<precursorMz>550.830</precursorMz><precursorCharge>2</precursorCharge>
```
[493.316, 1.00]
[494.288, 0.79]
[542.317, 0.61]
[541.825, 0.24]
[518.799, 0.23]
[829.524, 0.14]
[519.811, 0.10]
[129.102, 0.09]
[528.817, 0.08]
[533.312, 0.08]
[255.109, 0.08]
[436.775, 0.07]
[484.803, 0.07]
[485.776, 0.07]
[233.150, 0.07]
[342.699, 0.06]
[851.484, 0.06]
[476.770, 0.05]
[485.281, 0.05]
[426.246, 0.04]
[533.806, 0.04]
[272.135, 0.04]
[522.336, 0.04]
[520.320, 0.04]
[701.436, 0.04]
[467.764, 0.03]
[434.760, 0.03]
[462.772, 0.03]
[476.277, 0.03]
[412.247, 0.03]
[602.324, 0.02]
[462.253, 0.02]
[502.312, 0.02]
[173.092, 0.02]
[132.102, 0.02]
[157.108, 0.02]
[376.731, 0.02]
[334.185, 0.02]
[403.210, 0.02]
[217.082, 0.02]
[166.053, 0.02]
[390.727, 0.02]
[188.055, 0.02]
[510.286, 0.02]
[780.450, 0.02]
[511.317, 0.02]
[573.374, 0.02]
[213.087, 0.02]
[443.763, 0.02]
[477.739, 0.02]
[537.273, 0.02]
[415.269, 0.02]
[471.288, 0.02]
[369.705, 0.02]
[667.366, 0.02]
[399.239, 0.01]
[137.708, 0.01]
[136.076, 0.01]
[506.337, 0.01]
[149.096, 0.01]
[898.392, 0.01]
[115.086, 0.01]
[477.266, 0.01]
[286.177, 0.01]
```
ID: DRKQRLATL - confident
PTMs: none | Species: Homo sapiens | Neutral mass: 1099.645 Da | Order not shown by the fragments: none
Ion assignments:
| m/z | ion |
|---|---|
| 493.316 | y8++ |
| 542.317 | parent-NH3++ |
| 541.825 | parent-H2O++ |
| 829.524 | y7+ |
| 255.109 | b2-NH3+ |
| 484.803 | y8-NH3++ |
| 233.150 | y2+ |
| 342.699 | b5++ |
| 851.484 | b7-NH3+ |
| 476.770 | b8-NH3++ |
| 485.281 | b8++ |
| 426.246 | b7-NH3++ |
| 272.135 | b2+ |
| 701.436 | y6+ |
| 434.760 | b7++ |
| 476.277 | b8-H2O++ |
| 173.092 | int(AT) |
| 132.102 | y1+ |
| 334.185 | b5-NH3++ |
| 390.727 | b6-NH3++ |
| 510.286 | b4-H2O+ |
| 780.450 | b6-NH3+ |
| 573.374 | y5+ |
| 415.269 | y7++ |
| 667.366 | b5-NH3+ |
| 399.239 | b6++ |
| 286.177 | y3-H2O+ |

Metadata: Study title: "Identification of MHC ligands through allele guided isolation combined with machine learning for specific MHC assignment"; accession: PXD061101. Organism(s): Homo sapiens. The study tests how the acetonitrile concentration used to elute MHC class I ligands from C18 cartridges changes which ligands are recovered, including modified peptides and allele-specific ligands. Immunoprecipitated MHC eluates from one cell line lysate were split and eluted with 5%, 20%, 35%, 50% acetonitrile or a sequential mix. The data also support a new MHC class I ligand prediction algorithm. Sample details: strain: LP-1; material: cell line MHC class I immunopeptides; extract: sequential acetonitrile elution (mix). Protease: none. Acquired on Q Exactive with HCD.